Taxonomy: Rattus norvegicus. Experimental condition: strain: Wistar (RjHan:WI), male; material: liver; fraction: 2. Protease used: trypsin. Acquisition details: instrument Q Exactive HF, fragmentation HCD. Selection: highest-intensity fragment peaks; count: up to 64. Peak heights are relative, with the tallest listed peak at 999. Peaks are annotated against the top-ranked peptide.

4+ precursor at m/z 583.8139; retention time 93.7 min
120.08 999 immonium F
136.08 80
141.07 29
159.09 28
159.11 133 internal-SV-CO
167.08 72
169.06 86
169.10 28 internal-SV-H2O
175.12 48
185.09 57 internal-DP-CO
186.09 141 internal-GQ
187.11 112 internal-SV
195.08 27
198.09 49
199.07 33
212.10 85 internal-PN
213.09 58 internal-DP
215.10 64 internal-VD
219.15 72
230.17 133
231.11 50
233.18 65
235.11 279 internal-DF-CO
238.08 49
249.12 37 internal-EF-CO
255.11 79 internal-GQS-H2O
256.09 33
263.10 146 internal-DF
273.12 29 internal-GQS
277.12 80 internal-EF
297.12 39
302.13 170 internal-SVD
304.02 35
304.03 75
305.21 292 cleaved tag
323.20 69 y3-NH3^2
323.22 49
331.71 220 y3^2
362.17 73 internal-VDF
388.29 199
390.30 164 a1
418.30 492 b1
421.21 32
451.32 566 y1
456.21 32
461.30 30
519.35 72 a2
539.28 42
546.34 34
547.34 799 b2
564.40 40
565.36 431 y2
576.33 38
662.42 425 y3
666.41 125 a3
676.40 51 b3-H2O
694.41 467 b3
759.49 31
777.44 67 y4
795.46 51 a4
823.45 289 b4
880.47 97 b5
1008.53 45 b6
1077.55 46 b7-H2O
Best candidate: (+304.21)-IEFEGQSVDFVDPNK(+304.21)
Estimated confidence: confident, 99%
PTMs: a TMTpro tag on the N-terminus and a TMTpro tag on K15
Formula: C93[13C]14H164N20[15N]4O33
Theoretical neutral mass: 2331.2244 Da
Share of listed intensity explained: 83%
Protein match: Carbamoyl-phosphate synthase [ammonia], mitochondrial (Cps1, P07756)
Taxon: Rattus norvegicus
Measured neutral mass: 2331.226 Da